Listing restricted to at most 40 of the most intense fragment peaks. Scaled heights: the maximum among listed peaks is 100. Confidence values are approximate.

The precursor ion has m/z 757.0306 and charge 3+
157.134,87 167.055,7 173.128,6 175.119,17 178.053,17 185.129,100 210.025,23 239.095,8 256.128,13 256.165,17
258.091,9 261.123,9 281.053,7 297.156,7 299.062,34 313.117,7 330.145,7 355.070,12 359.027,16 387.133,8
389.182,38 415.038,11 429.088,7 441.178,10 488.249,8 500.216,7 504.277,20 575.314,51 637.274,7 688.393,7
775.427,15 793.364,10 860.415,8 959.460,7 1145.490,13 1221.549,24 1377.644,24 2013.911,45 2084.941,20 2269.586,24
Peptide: ALAPC[Carbamidomethyl]ELHGVSEDDSIASIER
Posterior probability: 90%
Could also be: none
Modifications: carbamidomethylation on C5
Elemental formula: C94H153N27O36S
Precursor mass error: +0.3 ppm
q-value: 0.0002
Precursor neutral mass: 2268.070 Da
Stretches of unproven order: A1-L2, P4-H8, G9-V10, S11-D14, S18-E20
Matched peaks:
157.134	a2
175.119	y1
185.129	b2
256.165	b3
258.091	internal PC[Carbamidomethyl]
387.133	internal PC[Carbamidomethyl]E
500.216	internal PC[Carbamidomethyl]EL
504.277	y4
575.314	y5
637.274	internal PC[Carbamidomethyl]ELH
688.393	y6
775.427	y7
1221.549	y11
1377.644	y13
2013.911	y18
2084.941	y19

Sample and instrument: Digestion was done with trypsin. Which instrument? Orbitrap Fusion. Where isotope peaks gave a fragment's charge, it was converted to its singly charged m/z.